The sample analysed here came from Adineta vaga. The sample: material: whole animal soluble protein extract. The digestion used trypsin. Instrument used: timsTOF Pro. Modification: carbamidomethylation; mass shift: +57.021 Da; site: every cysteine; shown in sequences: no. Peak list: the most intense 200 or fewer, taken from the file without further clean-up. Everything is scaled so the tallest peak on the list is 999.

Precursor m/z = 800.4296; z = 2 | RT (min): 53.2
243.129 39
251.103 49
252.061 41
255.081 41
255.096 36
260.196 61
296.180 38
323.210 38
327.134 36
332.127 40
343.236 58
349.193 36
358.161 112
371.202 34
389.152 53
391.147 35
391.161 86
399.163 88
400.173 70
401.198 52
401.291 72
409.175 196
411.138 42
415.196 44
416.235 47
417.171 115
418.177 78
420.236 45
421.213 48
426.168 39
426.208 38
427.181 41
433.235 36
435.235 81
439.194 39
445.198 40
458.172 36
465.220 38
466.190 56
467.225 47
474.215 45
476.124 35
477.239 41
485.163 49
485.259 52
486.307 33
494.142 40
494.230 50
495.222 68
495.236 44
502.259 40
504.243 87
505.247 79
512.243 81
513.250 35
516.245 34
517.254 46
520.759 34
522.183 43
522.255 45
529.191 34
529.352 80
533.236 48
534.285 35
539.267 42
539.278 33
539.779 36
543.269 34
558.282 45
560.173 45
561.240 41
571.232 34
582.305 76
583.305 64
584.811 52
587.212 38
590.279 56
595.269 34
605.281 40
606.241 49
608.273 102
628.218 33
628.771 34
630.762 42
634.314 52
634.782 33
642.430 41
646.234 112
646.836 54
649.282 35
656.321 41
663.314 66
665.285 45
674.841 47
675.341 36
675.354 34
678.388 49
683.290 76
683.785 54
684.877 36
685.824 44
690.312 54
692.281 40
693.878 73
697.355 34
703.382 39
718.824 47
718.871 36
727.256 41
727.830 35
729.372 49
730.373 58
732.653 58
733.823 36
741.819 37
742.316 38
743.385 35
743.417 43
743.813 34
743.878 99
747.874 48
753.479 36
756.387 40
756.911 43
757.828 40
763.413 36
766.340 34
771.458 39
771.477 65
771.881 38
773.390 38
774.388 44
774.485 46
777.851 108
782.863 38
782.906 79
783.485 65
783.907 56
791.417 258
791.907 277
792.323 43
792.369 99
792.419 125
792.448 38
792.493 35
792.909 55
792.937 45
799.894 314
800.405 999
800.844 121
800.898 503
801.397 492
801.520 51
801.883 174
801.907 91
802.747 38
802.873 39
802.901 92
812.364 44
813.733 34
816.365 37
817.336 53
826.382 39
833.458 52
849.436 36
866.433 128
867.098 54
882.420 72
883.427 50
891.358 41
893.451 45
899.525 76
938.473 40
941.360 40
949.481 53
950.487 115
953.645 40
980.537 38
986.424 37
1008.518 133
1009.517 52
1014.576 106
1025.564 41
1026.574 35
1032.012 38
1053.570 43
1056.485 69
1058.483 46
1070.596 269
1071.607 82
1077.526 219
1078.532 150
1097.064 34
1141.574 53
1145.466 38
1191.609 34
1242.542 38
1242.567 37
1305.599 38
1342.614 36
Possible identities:
1. NTNSIGNQELQLLR (0.99)
Mods: none; Calculated monoisotopic mass: 1598.8376 Da; Share of listed intensity explained: 13%; Bond coverage: 8 of 13; Order not shown by the fragments: T2-S4, G6-N7, L12-R14
Matched peaks: 401.291 y3; 529.352 y4; 642.430 y5; 771.477 y6; 899.525 y7; 1070.596 y9; 743.417 y13(2+); 417.171 b4; 753.479 y6-18; 1053.570 y9-17; 399.163 b4-18; 512.243 b5-18; 812.364 b8-17; 791.417 precursor-18(2+); 791.907 precursor-17(2+); 513.250 b5-18 iso1; 1071.607 y9 iso1